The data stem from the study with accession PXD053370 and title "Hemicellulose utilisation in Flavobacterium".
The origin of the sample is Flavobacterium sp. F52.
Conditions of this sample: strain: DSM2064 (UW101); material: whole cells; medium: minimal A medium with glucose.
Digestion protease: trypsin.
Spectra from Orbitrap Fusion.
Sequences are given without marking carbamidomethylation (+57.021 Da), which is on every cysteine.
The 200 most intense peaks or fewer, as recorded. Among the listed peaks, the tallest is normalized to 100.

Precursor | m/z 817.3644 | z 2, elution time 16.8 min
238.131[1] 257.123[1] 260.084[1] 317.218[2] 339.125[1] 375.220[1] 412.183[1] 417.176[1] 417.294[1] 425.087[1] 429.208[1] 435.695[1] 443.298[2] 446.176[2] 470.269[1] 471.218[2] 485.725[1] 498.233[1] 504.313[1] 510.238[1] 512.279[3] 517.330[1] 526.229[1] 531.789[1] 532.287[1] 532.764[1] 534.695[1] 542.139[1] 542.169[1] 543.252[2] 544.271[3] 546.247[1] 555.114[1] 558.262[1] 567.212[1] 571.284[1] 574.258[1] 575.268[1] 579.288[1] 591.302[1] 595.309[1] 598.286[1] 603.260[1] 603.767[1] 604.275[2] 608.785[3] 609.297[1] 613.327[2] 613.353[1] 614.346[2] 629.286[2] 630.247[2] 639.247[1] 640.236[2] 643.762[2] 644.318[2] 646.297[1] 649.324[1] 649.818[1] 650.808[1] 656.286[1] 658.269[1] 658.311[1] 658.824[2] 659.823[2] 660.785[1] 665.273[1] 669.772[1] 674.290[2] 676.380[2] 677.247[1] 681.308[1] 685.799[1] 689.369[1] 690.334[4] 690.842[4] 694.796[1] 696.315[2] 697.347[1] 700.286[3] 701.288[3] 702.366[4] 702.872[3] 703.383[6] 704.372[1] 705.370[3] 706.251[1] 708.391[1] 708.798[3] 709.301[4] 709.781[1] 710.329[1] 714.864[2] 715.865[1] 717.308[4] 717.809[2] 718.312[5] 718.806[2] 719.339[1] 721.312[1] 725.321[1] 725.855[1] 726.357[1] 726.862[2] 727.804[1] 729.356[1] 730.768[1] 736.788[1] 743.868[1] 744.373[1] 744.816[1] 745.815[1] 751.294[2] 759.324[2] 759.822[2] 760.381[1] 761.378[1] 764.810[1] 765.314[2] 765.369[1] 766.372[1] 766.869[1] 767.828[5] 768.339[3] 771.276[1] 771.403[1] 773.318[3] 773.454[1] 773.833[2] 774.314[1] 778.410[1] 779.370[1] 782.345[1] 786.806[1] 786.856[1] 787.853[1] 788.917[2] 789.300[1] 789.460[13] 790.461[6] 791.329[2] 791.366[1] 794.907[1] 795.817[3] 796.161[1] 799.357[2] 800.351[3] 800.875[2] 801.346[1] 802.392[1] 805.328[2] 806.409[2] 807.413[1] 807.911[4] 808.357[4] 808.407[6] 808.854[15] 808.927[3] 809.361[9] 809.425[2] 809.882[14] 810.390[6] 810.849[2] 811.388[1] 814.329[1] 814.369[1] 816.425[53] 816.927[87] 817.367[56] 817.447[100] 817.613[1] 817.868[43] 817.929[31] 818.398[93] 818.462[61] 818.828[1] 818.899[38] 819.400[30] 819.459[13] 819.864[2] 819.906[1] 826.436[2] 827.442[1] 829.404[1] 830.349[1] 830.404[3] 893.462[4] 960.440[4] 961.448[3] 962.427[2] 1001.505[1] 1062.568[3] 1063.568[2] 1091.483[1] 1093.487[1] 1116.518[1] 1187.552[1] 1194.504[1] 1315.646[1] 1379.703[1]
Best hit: VTNNNMMTDTHIDK
Certainty: 0.99
Competing matches: none in contention
Monoisotopic mass: 1632.7236 Da
Bond coverage: 9 of 13
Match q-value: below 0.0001
Annotation:
ion	m/z
parent++	817.367
parent++ isotope	817.868
parent-NH3++	808.854
parent-NH3++ isotope	809.361
y(13)++	767.828
y(8)+	960.440
parent-H2O++	808.357
y(12)-NH3++ isotope	709.301
y(12)++	717.308
y(4)+	512.279
y(12)-NH3++	708.798
y(8)+ isotope	961.448
b(5)+	543.252
y(12)++ isotope	717.809
y(13)-NH3++ isotope	759.822
b(6)+	674.290
y(13)-NH3++	759.324
b(7)+	805.328
y(5)+	613.327
b(5)-NH3+	526.229
y(9)+	1091.483
y(10)++	603.260
y(5)-H2O+	595.309
b(6)-H2O+	656.286
y(7)+	829.404
b(4)+	429.208
b(4)-NH3+	412.183
y(3)+	375.220
y(10)++ isotope	603.767
y(9)++	546.247
a(6)+	646.297
Probable co-eluting peptide: LDNQVHVGHDTVIGK [z=2] - y(3)+ 317.218, b(4)+ 471.218, y(5)+ 517.330, b(7)+ 806.409, y(8)+ 826.436, y(10)+ 1062.568